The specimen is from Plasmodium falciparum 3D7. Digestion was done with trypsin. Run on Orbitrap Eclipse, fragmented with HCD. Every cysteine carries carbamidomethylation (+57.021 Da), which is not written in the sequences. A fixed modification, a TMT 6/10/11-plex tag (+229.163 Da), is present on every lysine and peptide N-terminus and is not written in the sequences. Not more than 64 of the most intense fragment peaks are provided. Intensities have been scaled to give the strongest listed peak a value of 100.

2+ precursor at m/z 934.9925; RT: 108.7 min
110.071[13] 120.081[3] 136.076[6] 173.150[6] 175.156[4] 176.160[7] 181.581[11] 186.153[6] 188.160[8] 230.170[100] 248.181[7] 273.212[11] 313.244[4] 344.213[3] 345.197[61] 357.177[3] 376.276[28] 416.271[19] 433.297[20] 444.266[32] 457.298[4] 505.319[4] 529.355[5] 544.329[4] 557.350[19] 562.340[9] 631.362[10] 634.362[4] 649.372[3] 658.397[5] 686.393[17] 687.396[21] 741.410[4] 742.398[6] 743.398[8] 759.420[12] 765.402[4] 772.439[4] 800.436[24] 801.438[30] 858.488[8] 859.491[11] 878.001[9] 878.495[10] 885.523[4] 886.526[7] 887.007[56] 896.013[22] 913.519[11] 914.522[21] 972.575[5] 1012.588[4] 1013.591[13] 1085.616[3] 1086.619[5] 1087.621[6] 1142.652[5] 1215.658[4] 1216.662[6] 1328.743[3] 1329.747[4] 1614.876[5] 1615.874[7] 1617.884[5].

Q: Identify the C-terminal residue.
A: Lysine (K).

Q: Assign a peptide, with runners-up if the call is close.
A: DVLENLVQS[+79.9663]EGK
Probability: 99%

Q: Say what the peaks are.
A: [(230.170, "whole tag"), (345.197, "b1"), (357.177, "internal LEN"), (376.276, "y1"), (416.271, "a2"), (433.297, "y2"), (444.266, "b2"), (529.355, "a3"), (544.329, "y3-18"), (557.350, "b3"), (562.340, "y3"), (631.362, "y4-98"), (658.397, "a4"), (686.393, "b4"), (759.420, "y5-98"), (772.439, "a5"), (800.436, "b5"), (858.488, "y6-98"), (885.523, "a6"), (913.519, "b6"), (1012.588, "b7"), (1085.616, "y8-98")]